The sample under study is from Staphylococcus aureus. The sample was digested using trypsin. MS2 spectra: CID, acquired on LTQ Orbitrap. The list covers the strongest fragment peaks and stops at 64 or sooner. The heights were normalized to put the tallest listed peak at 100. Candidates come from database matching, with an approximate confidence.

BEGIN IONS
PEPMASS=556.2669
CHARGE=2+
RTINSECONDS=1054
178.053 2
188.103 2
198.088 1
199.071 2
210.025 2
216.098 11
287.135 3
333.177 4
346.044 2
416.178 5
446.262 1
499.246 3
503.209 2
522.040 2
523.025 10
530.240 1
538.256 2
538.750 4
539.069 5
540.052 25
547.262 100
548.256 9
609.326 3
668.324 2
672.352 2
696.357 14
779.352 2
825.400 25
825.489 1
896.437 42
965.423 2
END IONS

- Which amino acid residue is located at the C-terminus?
  Lysine [K].

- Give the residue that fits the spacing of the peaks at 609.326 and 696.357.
  The step is 87.031; serine (S) has residue mass 87.032 and matches it.

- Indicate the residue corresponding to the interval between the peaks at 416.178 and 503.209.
  A difference of 87.031 is observed; it matches serine (S), residue mass 87.032.

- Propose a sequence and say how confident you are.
  NTAESYLGEK [0.99]

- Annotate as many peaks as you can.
  333.177 [y3] | 446.262 [y4] | 609.326 [y5] | 696.357 [y6] | 825.400 [y7] | 896.437 [y8] | 499.246 [y9 2+] | 216.098 [b2] | 287.135 [b3] | 416.178 [b4] | 503.209 [b5] | 779.352 [b7] | 965.423 [b9] | 198.088 [b2-H2O] | 199.071 [b2-NH3] | 188.103 [a2] | 547.262 [p-H2O 2+]

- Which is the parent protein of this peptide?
  Chaperone protein DnaK (dnaK, P45554), residues 99 to 108.

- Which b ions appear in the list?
  b2, b3, b4, b5, b7 and b9.

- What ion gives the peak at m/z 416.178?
  For m/z 416.178, the assignment is b4: the first 4 residues (NTAE), charge 1+.